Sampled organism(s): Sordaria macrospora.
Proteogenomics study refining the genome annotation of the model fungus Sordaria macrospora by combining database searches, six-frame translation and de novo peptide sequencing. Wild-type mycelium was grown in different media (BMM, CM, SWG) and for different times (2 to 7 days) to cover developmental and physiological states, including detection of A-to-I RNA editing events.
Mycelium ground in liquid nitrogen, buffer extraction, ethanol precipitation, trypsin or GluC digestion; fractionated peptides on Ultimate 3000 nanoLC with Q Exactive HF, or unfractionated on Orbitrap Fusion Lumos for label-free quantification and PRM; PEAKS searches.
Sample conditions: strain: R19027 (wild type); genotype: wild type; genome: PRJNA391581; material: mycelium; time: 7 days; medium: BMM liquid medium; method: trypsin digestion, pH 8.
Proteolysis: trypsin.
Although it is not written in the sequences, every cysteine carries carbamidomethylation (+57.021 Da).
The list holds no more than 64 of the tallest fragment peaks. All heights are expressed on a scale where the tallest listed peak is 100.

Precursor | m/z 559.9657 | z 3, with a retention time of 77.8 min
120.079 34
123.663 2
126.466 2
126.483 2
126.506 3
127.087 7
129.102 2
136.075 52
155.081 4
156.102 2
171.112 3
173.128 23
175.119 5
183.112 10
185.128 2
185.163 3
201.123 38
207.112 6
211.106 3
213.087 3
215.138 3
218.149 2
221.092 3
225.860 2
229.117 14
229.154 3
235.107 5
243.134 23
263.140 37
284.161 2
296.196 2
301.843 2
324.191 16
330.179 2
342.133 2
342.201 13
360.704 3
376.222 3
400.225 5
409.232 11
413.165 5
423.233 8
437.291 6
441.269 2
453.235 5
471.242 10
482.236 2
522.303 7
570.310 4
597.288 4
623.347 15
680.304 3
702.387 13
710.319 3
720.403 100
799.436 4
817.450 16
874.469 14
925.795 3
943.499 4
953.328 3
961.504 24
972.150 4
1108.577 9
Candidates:
* EVLEVFSGPPTVTFR (99%)
Chemical formula: C78H120N18O23 | Monoisotopic mass: 1676.8774 Da | Precursor mass error: -1.3 ppm | Bond coverage: 12 of 14 | Protein: Pathogen-related protein (SMACR_04517, A0A8S8ZL41) | Protein's organism: Sordaria macrospora | Observed mass: 1676.875 Da
Identified fragments: y6+ at 720.403; a2+ at 201.123; immonium F at 120.079; y9+ at 961.504; int(LE) at 243.134; y7+ at 817.450; b3-H2O+ at 324.191; y5+ at 623.347; y8+ at 874.469; b2+ at 229.117; b3+ at 342.201; y6-H2O+ at 702.387; y7++ at 409.232; b4+ at 471.242; y10+ at 1108.577; y3+ at 423.233; int(GP-CO) at 127.087; y4+ at 522.303; int(FS-CO) at 207.112; y7-H2O++ at 400.225; int(FS) at 235.107; b4-H2O+ at 453.235; y1+ at 175.119; y9-H2O+ at 943.499; int(GP) at 155.081; b5+ at 570.310; y7-H2O+ at 799.436; y6++ at 360.704; int(LE-CO) at 215.138; b2-H2O+ at 211.106; int(VLEV) at 441.269